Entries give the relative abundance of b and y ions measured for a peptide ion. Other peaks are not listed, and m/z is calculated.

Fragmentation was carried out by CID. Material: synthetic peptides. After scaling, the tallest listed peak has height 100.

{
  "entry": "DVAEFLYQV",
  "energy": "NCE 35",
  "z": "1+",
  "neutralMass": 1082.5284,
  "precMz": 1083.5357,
  "moz": [415.182, 522.292, 562.251, 669.361, 675.335, 798.403, 838.398, 869.440, 966.457, 968.509],
  "rel": [1, 3, 9, 6, 52, 4, 100, 5, 65, 1],
  "label": ["b4", "y4", "b5", "y5", "b6", "y6", "b7", "y7", "b8", "y8"]
}

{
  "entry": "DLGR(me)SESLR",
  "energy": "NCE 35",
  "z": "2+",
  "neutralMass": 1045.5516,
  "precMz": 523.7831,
  "moz": [175.119, 375.235, 409.728, 456.257, 466.270, 504.278, 591.310, 672.331, 759.363, 872.447],
  "rel": [3, 7, 3, 1, 100, 1, 6, 6, 3, 7],
  "label": ["y1", "y3", "y7 2+", "b4", "y8 2+", "y4", "y5", "b6", "b7", "b8"]
}

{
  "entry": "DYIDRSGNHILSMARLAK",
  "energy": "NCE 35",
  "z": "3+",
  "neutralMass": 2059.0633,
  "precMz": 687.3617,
  "moz": [244.171, 279.098, 279.690, 331.234, 388.726, 392.182, 404.185, 445.268, 461.207, 487.335, 501.810, 507.209, 529.736, 558.372, 570.340, 586.278, 627.361, 642.820, 655.872, 663.310, 689.413, 699.388, 750.342, 751.856, 776.445, 777.438, 787.375, 807.363, 834.952, 865.426, 889.529, 891.494, 921.406, 921.968, 957.486, 973.025, 1002.613, 1058.465, 1171.549],
  "rel": [3, 4, 1, 1, 2, 3, 1, 3, 2, 4, 3, 8, 100, 10, 5, 40, 3, 24, 11, 8, 1, 3, 3, 4, 47, 30, 6, 6, 6, 9, 92, 22, 19, 17, 32, 2, 12, 16, 2],
  "label": ["y4 2+", "b2", "y5 2+", "y3", "y7 2+", "b3", "b7 2+", "y8 2+", "b8 2+", "y4", "y9 2+", "b4", "b9 2+", "y5", "y10 2+", "b10 2+", "y11 2+", "b11 2+", "y12 2+", "b5", "y6", "y13 2+", "b6", "b13 2+", "y7", "y14 2+", "b14 2+", "b7", "y15 2+", "b15 2+", "y8", "y16 2+", "b8", "b16 2+", "b17 2+", "y17 2+", "y9", "b9", "b10"]
}

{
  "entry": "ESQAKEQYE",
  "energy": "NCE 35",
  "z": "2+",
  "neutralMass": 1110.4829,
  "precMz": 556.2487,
  "moz": [217.082, 272.640, 311.124, 345.140, 348.664, 384.182, 401.190, 416.178, 439.182, 448.211, 482.722, 491.727, 544.273, 568.225, 673.315, 696.320, 767.357, 801.374, 895.416, 964.437, 982.448],
  "rel": [4, 4, 9, 4, 7, 16, 7, 16, 100, 36, 89, 36, 49, 4, 31, 67, 11, 22, 20, 56, 9],
  "label": ["b2", "b5 2+", "y2", "b3", "y5 2+", "y6 2+", "b7 2+", "b4", "y3", "y7 2+", "b8 2+", "y8 2+", "b5", "y4", "b6", "y5", "y6", "b7", "y7", "b8", "y8"]
}

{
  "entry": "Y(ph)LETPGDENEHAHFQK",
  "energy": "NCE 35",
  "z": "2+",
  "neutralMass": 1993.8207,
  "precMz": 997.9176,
  "moz": [357.121, 422.240, 486.164, 559.299, 570.265, 587.211, 627.779, 630.336, 656.289, 684.264, 704.816, 741.286, 755.339, 767.395, 819.861, 856.312, 860.836, 876.403, 896.437, 924.865, 985.355, 1010.480, 1099.398, 1139.523, 1228.441, 1254.550, 1311.571, 1365.500, 1408.624, 1436.537, 1509.672, 1573.595, 1638.714, 1720.664],
  "rel": [15, 10, 2, 17, 2, 16, 3, 10, 5, 2, 60, 1, 68, 19, 19, 14, 4, 11, 7, 47, 5, 7, 3, 37, 7, 2, 5, 10, 100, 17, 5, 14, 1, 8],
  "label": ["b2", "y3", "b3", "y4", "y9 2+", "b4", "y10 2+", "y5", "y11 2+", "b5", "y12 2+", "b6", "y13 2+", "y6", "y14 2+", "b7", "b14 2+", "y15 2+", "y7", "b15 2+", "b8", "y8", "b9", "y9", "b10", "y10", "y11", "b11", "y12", "b12", "y13", "b13", "y14", "b14"]
}

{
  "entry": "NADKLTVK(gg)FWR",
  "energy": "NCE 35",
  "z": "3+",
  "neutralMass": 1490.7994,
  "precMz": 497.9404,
  "moz": [175.119, 186.087, 301.114, 361.198, 371.708, 375.706, 425.240, 429.209, 475.764, 508.267, 532.306, 542.293, 566.311, 596.353, 643.341, 653.867, 659.351, 689.385, 742.409, 750.405, 849.473],
  "rel": [2, 8, 1, 14, 1, 36, 15, 2, 23, 35, 7, 2, 3, 10, 5, 100, 3, 28, 9, 11, 3],
  "label": ["y1", "b2", "b3", "y2", "b7 2+", "y4 2+", "y5 2+", "b4", "y6 2+", "y3", "y7 2+", "b5", "b9 2+", "y8 2+", "b6", "y9 2+", "b10 2+", "y10 2+", "b7", "y4", "y5"]
}

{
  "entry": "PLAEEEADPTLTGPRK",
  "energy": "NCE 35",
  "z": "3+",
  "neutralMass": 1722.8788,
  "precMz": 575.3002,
  "moz": [211.144, 282.181, 303.214, 336.214, 400.267, 411.224, 435.264, 457.288, 492.777, 528.296, 540.266, 558.336, 592.817, 657.338, 669.309, 671.420, 721.860, 740.346, 757.378, 772.468, 789.394, 813.920, 855.373, 869.520, 984.547, 1053.474],
  "rel": [6, 3, 3, 1, 2, 4, 42, 8, 2, 8, 4, 14, 5, 15, 4, 6, 18, 2, 100, 2, 1, 17, 26, 13, 1, 2],
  "label": ["b2", "b3", "y2", "y6 2+", "y3", "b4", "y8 2+", "y4", "y9 2+", "y10 2+", "b5", "y5", "y11 2+", "y12 2+", "b6", "y6", "y13 2+", "b7", "y14 2+", "y7", "b15 2+", "y15 2+", "b8", "y8", "y9", "b10"]
}

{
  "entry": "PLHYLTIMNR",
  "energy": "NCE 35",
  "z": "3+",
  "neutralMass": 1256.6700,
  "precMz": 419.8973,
  "moz": [175.119, 211.144, 256.137, 267.147, 289.162, 312.679, 317.671, 348.203, 363.203, 374.213, 420.202, 455.744, 485.265, 511.266, 524.274, 533.286, 542.286, 580.816, 624.350, 634.334, 725.398, 747.418, 838.482],
  "rel": [27, 9, 5, 22, 29, 65, 19, 14, 38, 6, 8, 4, 5, 32, 8, 69, 1, 8, 26, 100, 35, 2, 6],
  "label": ["y1", "b2", "b4 2+", "y4 2+", "y2", "b5 2+", "y5 2+", "b3", "b6 2+", "y6 2+", "y3", "y7 2+", "b8 2+", "b4", "y8 2+", "y4", "b9 2+", "y9 2+", "b5", "y5", "b6", "y6", "b7"]
}